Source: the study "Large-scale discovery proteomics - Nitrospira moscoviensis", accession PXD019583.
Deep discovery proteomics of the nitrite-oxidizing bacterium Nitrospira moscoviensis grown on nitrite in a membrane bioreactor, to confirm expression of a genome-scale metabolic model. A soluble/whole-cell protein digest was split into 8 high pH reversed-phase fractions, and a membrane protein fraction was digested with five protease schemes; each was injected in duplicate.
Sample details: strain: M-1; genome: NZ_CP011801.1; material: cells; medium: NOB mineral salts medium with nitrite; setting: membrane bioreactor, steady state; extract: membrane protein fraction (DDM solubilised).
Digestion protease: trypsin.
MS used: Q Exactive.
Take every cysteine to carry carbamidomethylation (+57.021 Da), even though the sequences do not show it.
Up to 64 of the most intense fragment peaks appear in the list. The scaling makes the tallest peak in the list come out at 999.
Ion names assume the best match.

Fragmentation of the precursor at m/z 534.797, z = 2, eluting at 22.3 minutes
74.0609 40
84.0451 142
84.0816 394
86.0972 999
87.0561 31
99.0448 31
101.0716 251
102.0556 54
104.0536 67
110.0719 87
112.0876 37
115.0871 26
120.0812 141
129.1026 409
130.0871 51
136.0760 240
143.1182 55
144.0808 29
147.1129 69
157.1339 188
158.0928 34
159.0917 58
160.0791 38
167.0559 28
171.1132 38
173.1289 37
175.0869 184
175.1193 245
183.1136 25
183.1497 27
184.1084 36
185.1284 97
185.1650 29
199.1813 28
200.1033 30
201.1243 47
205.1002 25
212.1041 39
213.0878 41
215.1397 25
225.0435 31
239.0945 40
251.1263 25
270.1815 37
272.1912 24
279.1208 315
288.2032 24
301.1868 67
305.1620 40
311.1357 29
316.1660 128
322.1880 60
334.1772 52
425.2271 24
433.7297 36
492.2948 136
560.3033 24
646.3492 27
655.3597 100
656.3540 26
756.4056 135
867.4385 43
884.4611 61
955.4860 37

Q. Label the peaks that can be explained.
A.
y1 175.1193
y2 322.1880
y4 492.2948
y5 655.3597
y6 756.4056
y7 884.4611
b2 185.1284
y1-NH3 158.0928
y2-NH3 305.1620
y7-NH3 867.4385
y7-H2O++ 433.7297
a2 157.1339
int GI-CO 143.1182
int GI 171.1132
int AQ 200.1033
int YGI 334.1772
imm T 74.0609
imm Q-NH3 84.0451
imm L/I 86.0972
imm Q 101.0716
imm R-NH3 112.0876
imm F 120.0812
imm Y 136.0760

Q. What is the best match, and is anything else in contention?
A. LAQTYGIFR, very high, 99%